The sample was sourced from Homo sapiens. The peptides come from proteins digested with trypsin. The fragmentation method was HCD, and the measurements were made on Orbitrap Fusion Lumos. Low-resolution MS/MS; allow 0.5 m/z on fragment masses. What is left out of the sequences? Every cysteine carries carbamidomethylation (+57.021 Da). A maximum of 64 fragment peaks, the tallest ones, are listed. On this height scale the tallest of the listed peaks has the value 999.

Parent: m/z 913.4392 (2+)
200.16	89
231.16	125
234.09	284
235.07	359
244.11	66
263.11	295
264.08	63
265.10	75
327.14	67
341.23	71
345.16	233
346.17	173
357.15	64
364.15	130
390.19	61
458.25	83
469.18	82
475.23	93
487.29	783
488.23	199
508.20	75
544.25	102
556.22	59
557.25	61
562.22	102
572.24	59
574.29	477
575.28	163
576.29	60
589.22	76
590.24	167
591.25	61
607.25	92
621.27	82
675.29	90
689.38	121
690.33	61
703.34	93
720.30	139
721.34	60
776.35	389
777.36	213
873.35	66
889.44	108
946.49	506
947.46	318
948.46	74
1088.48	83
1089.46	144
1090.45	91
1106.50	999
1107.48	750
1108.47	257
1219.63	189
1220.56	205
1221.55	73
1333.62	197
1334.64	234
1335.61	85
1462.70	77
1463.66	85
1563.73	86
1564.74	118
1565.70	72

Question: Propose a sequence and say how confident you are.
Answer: VYTENICGLSDSPGVSK
ID confidence: confident, 99%

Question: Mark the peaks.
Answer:
| m/z | ion |
|---|---|
| 234.09 | y2 |
| 235.07 | a2 |
| 263.11 | b2 |
| 364.15 | b3 |
| 390.19 | y4 |
| 469.18 | y5-H2O |
| 475.23 | b4-H2O |
| 487.29 | y5 |
| 488.23 | y5 iso1 |
| 556.22 | y6-H2O |
| 557.25 | y6-NH3 |
| 574.29 | y6 |
| 575.28 | y6 iso1 |
| 589.22 | b5-H2O |
| 590.24 | b5-NH3 |
| 591.25 | b5-NH3 iso1 |
| 607.25 | b5 |
| 689.38 | y7 |
| 690.33 | y7 iso1 |
| 703.34 | b6-NH3 |
| 720.30 | b6 |
| 721.34 | b6 iso1 |
| 776.35 | y8 |
| 777.36 | y8 iso1 |
| 889.44 | y9 |
| 946.49 | y10 |
| 947.46 | y10 iso1 |
| 1088.48 | y11-H2O |
| 1089.46 | y11-NH3 |
| 1090.45 | y11-NH3 iso1 |
| 1106.50 | y11 |
| 1107.48 | y11 iso1 |
| 1219.63 | y12 |
| 1333.62 | y13 |
| 1462.70 | y14 |
| 1463.66 | y14 iso1 |
| 1563.73 | y15 |
| 1564.74 | a15 |

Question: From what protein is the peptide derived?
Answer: Myosin-binding protein C, fast-type (MYBPC2, Q14324), residues 1006 to 1022.

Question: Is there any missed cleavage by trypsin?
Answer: No.

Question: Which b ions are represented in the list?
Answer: b2, b3, b5 and b6.

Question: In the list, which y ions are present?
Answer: y2, y4, y5, y6, y7, y8, y9, y10, y11, y12, y13, y14 and y15.